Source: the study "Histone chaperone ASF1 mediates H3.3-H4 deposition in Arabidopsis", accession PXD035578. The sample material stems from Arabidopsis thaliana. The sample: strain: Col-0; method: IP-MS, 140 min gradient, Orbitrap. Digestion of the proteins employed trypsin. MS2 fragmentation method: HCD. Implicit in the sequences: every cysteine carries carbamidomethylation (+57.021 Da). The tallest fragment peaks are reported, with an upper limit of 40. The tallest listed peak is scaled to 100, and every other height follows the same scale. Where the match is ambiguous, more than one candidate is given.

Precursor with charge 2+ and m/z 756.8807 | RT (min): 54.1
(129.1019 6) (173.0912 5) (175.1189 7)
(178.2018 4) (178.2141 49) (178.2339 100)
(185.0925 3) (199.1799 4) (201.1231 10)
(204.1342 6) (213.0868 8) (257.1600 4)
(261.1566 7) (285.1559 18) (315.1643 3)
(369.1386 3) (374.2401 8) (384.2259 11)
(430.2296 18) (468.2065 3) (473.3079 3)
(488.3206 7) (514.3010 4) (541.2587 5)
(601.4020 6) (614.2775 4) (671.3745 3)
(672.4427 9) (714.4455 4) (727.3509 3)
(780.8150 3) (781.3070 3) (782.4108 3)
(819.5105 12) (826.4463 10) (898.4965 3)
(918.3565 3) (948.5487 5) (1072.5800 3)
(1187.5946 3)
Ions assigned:
204.1342  y2 +GK
430.2296  y4 +PE
671.3745  y6 +IQ
898.4965  y8 +VQ
1187.5946  y11 +DSS
129.1019  y1-H2O
315.1643  y3-H2O
541.2587  y5-NH3
782.4108  y7-NH3
201.1231  a2
Sequence: DIPDSSVQIQPEGK (0.90)
Molecular formula: C64H105N17O25; Monoisotopic mass: 1511.7468 Da; Mass error: +0.1 ppm